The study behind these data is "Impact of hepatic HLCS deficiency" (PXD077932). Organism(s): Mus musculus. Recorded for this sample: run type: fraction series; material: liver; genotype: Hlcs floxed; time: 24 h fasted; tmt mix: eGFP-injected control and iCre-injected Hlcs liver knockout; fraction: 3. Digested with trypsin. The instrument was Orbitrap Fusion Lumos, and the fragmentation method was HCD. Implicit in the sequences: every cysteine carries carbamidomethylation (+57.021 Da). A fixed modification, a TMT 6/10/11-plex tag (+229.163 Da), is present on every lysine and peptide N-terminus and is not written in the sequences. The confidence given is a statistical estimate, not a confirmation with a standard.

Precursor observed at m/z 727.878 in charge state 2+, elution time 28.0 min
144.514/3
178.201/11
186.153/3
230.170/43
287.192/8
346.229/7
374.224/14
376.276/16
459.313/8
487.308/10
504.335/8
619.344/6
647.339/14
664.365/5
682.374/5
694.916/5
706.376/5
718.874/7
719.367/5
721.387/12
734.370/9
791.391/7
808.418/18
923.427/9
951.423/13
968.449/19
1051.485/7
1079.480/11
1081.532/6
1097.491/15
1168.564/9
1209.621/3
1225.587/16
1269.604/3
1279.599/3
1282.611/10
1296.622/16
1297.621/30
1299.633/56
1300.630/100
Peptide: GSLCSGCQK - 0.99
Modified residues: only the fixed ones | Chemical formula: C53[13C]8H105N15[15N]2O19S2 | Bonds covered: 8 of 8 | Measured neutral mass: 1453.741 Da | Stretches of unproven order: none
Interpreted peaks: 230.170: tag ion, 968.449: y6+, 808.418: y5+, 376.276: y1+, 647.339: b4+, 374.224: b2+, 951.423: b7+, 721.387: y4+, 1079.480: b8+, 487.308: b3+, 734.370: b5+, 1168.564: y8+, 923.427: a7+, 287.192: b1+, 459.313: a3+, 504.335: y2+, 791.391: b6+, 346.229: a2+, 1051.485: a8+, 718.874: precursor-H2O++, 619.344: a4+, 1081.532: y7+, 719.367: precursor-NH3++, 706.376: a5+, 664.365: y3+